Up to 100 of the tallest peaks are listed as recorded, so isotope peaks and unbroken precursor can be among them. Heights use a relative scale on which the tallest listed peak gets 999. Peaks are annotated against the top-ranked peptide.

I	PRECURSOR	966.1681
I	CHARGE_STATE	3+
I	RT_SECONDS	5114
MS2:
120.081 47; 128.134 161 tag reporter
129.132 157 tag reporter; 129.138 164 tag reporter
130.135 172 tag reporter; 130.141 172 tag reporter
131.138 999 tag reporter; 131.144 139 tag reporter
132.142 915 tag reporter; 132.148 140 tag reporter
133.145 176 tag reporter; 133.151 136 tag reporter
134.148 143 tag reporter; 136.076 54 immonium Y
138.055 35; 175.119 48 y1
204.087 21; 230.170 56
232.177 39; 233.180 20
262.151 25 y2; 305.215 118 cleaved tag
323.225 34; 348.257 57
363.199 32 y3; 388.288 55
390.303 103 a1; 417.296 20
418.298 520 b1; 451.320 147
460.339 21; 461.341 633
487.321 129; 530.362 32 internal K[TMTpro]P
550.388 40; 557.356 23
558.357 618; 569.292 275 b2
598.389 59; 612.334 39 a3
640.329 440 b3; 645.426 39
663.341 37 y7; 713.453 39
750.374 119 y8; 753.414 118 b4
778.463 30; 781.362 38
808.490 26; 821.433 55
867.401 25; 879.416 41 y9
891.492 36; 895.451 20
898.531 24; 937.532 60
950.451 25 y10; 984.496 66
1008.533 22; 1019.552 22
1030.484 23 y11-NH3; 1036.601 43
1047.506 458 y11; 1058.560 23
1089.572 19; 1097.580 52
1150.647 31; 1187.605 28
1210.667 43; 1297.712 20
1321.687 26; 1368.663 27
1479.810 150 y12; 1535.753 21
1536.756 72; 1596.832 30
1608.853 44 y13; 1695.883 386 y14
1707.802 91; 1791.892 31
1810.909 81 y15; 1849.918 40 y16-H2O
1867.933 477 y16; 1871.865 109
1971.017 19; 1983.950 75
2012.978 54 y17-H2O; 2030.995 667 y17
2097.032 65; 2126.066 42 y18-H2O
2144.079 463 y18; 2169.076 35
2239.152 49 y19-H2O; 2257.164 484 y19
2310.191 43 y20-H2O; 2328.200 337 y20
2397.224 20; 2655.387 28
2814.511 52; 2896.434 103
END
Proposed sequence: [TMTpro]-LC[Trioxidation]ALLYGDSEK[TMTpro]PAESGGSVTSR (fairly confident, 90%)
Elemental formula: C110[13C]14H204N28[15N]4O44S | Monoisotopic mass: 2895.4781 Da | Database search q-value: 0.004 | From protein: Glutamate decarboxylase 2 (Gad2, Q05683) | Residues: 44-65 | Protein's organism: Rattus norvegicus | Stretches of unproven order: G16-V19

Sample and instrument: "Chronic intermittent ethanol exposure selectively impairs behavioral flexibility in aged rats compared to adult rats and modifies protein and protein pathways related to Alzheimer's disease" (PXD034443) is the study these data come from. The analysed material came from Rattus norvegicus. Sample details: material: hippocampus; time: aged (70 weeks old at start); tmt mix: ethanol gavage and water gavage rats; fraction: 17. Peptides were produced with trypsin as the protease. Instrument = Q Exactive HF.